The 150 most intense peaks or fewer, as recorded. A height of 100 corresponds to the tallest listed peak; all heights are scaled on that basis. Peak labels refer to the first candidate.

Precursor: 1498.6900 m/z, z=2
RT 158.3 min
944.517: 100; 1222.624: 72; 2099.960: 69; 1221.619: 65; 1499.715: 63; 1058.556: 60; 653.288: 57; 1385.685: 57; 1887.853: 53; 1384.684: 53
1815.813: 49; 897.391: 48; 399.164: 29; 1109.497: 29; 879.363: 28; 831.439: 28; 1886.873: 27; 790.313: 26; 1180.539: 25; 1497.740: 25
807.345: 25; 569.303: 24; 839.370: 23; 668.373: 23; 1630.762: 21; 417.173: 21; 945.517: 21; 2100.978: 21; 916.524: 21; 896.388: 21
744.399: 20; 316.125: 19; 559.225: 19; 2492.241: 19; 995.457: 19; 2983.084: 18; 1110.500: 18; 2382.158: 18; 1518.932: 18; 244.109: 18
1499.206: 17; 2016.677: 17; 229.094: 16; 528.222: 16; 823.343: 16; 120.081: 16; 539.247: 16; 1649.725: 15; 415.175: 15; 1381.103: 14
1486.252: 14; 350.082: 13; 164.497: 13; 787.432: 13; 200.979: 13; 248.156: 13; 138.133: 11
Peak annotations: 120.081 -> Imm-F; 229.094 -> int. NN; 244.109 -> int. GW; 316.125 -> int. NNS; 415.175 -> int. WNN; 417.173 -> int. NNST; 539.247 -> y5; 569.303 -> b5; 653.288 -> y6; 668.373 -> b6; 744.399 -> int. PDRVYI; 831.439 -> b7; 839.370 -> y7; 879.363 -> y8-NH3; 896.388 -> y8; 897.391 -> y8 13C; 916.524 -> a8; 944.517 -> b8; 945.517 -> b8 13C; 995.457 -> y9; 1058.556 -> b9; 1109.497 -> y10; 1110.500 -> y10 13C; 1180.539 -> y11; 1221.619 -> b10; 1222.624 -> b10 13C; 1384.684 -> b11; 1385.685 -> b11 13C; 1630.762 -> b13; 1815.813 -> b15; 1886.873 -> b16; 2099.960 -> b18; 2100.978 -> b18 13C
Peptide candidates: {"ISPDRVYINYYDMNAANVGWNNSTFA with an M+1 precursor": "fairly high"}
Molecular formula: C134H191N35O42S
Calculated monoisotopic mass: 2994.3607 Da
Cleavages seen: 15 of 25
From protein: Macrophage migration inhibitory factor (MIF, P14174)
Protein positions: 90-115
Neutral mass: 2995.365 Da (M+1 peak)
Stretches of unproven order: I1-R5, D12-M13, N14-A15, N22-A26

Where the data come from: Sample organism: Homo sapiens. Sample conditions: strain: K562; material: cytoplasmic fraction; extract: total protein; method: nanoLC-MS/MS Q Exactive Plus, data-dependent. Method used for fragmentation: HCD.